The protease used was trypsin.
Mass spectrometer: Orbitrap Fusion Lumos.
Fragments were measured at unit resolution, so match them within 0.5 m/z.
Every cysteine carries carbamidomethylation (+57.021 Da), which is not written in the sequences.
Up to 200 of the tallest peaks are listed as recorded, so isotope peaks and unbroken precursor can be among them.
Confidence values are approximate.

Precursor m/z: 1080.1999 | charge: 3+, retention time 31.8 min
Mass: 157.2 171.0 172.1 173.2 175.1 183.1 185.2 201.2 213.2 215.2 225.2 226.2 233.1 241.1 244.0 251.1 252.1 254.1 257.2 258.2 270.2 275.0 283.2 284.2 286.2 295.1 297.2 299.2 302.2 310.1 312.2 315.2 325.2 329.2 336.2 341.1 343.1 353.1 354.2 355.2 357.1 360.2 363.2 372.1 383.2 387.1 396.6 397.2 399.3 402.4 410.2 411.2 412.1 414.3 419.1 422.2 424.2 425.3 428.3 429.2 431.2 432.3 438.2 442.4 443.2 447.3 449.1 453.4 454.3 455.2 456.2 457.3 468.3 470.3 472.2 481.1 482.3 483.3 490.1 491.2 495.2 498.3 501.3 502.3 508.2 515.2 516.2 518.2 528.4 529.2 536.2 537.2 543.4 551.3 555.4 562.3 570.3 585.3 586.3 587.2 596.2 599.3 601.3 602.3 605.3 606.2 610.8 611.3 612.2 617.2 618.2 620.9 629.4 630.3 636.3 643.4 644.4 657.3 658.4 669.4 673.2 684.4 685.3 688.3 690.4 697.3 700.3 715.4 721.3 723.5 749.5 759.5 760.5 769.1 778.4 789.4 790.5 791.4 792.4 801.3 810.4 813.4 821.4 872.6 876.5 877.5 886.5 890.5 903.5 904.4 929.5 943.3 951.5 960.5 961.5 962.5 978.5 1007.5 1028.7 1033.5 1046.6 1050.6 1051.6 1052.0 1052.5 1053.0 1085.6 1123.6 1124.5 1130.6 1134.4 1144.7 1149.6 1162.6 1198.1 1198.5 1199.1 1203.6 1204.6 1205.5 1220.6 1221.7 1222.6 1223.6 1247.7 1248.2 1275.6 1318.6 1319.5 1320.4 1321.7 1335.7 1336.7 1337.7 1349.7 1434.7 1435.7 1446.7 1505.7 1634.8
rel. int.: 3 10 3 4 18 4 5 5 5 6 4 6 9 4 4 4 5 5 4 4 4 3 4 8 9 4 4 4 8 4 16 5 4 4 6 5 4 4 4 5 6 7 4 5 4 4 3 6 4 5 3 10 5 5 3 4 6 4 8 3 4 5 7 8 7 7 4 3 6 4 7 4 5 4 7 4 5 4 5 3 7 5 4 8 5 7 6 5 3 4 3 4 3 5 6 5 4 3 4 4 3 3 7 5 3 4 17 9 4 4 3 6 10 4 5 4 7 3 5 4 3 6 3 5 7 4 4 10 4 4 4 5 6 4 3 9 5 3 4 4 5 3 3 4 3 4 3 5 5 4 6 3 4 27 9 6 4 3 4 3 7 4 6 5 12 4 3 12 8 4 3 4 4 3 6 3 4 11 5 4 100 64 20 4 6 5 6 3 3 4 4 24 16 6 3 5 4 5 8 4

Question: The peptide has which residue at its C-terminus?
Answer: Arginine, R.

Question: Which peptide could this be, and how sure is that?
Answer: GLLGDVSLTYAKGDTLEAVDPYGNCFAVHR [high]

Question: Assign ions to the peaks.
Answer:
m/z 1220.6: y10
m/z 1221.7: y10 M+1
m/z 960.5: y8
m/z 1335.7: y11
m/z 175.1: y1
m/z 610.8: y10++
m/z 312.2: y2
m/z 1336.7: y11 M+1
m/z 1123.6: y9
m/z 1203.6: y10-NH3
m/z 411.2: y3
m/z 629.4: y5
m/z 171.0: b2 or b4++
m/z 961.5: y8 M+1
m/z 789.4: y6
m/z 284.2: b3
m/z 1124.5: y9 M+1
m/z 1505.7: y13
m/z 555.4: b6
m/z 482.3: y4
m/z 903.5: y7
m/z 1434.7: y12
m/z 790.5: y6 M+1
m/z 1204.6: y10-NH3 M+1
m/z 1435.7: y12 M+1
m/z 630.3: y5 M+1
m/z 904.4: y7 M+1
m/z 1634.8: y14